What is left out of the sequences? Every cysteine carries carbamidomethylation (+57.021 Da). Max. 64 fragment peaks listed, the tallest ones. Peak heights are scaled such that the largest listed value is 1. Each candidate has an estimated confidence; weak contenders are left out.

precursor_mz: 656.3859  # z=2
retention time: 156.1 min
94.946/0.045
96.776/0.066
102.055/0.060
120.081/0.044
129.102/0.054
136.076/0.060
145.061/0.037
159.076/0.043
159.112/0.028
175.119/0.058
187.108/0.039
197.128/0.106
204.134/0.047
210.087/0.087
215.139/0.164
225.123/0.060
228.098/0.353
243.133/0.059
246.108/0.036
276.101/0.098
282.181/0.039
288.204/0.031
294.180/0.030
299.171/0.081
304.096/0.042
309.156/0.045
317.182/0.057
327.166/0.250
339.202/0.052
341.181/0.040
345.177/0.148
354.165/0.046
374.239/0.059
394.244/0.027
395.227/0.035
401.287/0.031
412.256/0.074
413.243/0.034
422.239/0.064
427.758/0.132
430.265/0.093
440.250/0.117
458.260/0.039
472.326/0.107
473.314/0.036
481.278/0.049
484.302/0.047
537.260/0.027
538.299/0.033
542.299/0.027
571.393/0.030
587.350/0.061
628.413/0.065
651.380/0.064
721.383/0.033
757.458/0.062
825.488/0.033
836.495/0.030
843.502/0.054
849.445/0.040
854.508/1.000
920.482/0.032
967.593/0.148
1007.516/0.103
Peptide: GTSVLPGINVGIGK
ID confidence: 0.99
PTMs: none | Elemental formula: C58H102N16O18 | Mass error: +1.1 ppm | Share of listed intensity explained: 55% | Bond coverage: 8 of 13 | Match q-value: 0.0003 | Measured neutral mass: 1310.757 Da | Order taken from the database: G1-T2, G7-I8, N9-V10, G11-I12, G13-K14
Peak annotations: y1-H2O+ at 129.10, b2+ at 159.08, y2-NH3+ at 187.11, y2+ at 204.13, b3-H2O+ at 228.10, b3+ at 246.11, a4+ at 317.18, b4-H2O+ at 327.17, b4+ at 345.18, y4+ at 374.24, y9++ at 427.76, a5+ at 430.27, b5-H2O+ at 440.25, b5+ at 458.26, int(PGINV) at 481.28, y10++ at 484.30, int(PGINVG) at 538.30, y6+ at 587.35, y8+ at 757.46, y9+ at 854.51, y10+ at 967.59

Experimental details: The sample: organism: Synechococcus; treatment: cyanophage infection. Proteolytic enzyme: trypsin. Instrument used: Q Exactive. Fragmentation used: HCD.